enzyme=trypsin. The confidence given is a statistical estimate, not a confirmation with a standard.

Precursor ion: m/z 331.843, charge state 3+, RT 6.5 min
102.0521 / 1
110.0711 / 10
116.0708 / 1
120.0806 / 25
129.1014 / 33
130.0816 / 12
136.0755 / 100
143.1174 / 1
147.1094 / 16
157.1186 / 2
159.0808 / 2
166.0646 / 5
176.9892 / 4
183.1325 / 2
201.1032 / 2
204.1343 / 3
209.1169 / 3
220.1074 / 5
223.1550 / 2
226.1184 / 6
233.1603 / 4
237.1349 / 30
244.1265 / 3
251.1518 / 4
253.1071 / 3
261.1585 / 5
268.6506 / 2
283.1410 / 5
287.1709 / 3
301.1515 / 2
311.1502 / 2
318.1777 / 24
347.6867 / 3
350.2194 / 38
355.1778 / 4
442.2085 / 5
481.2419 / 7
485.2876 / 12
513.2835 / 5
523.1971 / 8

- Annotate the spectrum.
  immonium H (110.0711), y(1)-H2O (129.1014), immonium Y (136.0755), int. HL-CO (223.1550), b(2) (237.1349), y(2)-NH3 (244.1265), int. HL (251.1518), y(2) (261.1585), y(3)-NH3 (301.1515), y(3) (318.1777), b(3) (350.2194), y(4) (481.2419), a(4) (485.2876), b(4) (513.2835)

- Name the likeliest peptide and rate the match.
  1. VHLYYGNK: very high, 99%

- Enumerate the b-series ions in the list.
  b2, b3 and b4.

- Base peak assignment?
  m/z 136.0755, ion immonium Y, the immonium ion of tyrosine.

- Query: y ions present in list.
  y2, y3 and y4.